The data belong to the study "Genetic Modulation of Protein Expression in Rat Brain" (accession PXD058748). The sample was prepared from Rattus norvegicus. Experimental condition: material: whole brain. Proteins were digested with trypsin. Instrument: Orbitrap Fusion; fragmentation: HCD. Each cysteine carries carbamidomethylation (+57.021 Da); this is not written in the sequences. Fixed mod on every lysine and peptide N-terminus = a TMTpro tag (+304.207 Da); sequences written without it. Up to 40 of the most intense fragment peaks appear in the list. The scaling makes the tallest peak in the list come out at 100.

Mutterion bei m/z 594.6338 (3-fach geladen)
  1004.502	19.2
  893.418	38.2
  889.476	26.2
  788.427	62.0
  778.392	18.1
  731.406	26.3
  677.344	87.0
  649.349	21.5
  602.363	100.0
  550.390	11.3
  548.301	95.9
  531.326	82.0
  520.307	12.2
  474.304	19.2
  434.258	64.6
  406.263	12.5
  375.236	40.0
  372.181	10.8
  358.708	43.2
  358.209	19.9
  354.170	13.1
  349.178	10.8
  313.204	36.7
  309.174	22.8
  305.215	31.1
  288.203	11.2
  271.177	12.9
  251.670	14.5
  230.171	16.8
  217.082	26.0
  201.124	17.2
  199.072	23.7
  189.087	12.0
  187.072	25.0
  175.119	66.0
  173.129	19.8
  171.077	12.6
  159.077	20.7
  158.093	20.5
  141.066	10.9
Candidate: ENETDTGEAGVSLR
Estimated probability: 99%
Mods: only the fixed ones | Molecular formula: C66[13C]7H121N19[15N]2O30 | Error: +1.8 ppm | Explained intensity: 84% | Backbone bonds with an ion: 13 of 13 | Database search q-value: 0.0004 | Order taken from the database: none
Fragment ions: 175.119 -> y1 | 288.203 -> y2 | 375.236 -> y3 | 474.304 -> y4 | 531.326 -> y5 | 602.363 -> y6 | 731.406 -> y7 | 788.427 -> y8 | 889.476 -> y9 | 1004.502 -> y10 | 434.258 -> b1 | 548.301 -> b2 | 677.344 -> b3 | 778.392 -> b4 | 893.418 -> b5 | 158.093 -> y1-NH3 | 271.177 -> y2-NH3 | 358.209 -> y3-NH3 | 406.263 -> a1 | 520.307 -> a2 | 649.349 -> a3 | 141.066 -> internal TG-H2O | 159.077 -> internal TG | 173.129 -> internal SL-CO | 187.072 -> internal GE | 189.087 -> internal TD-CO | 199.072 -> internal TD-H2O | 201.124 -> internal SL | 217.082 -> internal TD | 305.215 -> cleaved tag